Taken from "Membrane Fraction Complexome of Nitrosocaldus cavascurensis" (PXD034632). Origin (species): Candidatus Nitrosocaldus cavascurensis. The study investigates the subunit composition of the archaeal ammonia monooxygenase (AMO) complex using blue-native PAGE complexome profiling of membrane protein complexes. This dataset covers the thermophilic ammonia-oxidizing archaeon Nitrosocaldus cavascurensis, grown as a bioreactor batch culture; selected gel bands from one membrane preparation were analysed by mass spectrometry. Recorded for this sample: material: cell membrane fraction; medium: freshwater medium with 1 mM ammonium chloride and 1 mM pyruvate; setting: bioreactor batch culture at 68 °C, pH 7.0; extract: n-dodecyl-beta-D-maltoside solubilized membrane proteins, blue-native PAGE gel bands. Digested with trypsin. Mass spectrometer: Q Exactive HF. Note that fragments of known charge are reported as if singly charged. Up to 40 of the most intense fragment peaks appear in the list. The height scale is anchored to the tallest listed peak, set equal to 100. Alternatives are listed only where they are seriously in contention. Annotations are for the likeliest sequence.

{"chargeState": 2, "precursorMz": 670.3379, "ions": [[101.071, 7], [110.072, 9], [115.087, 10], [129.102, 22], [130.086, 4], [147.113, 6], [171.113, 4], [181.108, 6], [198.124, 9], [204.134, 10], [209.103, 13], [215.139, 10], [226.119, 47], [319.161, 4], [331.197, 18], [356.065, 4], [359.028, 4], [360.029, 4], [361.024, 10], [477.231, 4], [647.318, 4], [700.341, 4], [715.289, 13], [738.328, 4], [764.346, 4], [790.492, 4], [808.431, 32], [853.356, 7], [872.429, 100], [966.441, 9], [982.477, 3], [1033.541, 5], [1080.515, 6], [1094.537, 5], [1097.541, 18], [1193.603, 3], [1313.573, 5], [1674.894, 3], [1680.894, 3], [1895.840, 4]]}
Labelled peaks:
647.318 y5
872.429 y7
1097.541 y9
808.431 y7-CH4SO
982.477 y8-H2O
1033.541 y9-CH4SO
1080.515 y9-NH3
1193.603 y10-NH3
215.139 a2
101.071 immonium Q
Peptide: ELPQPQVEM(ox)PR (confidence 65%)
Precursor neutral mass: 1338.661 Da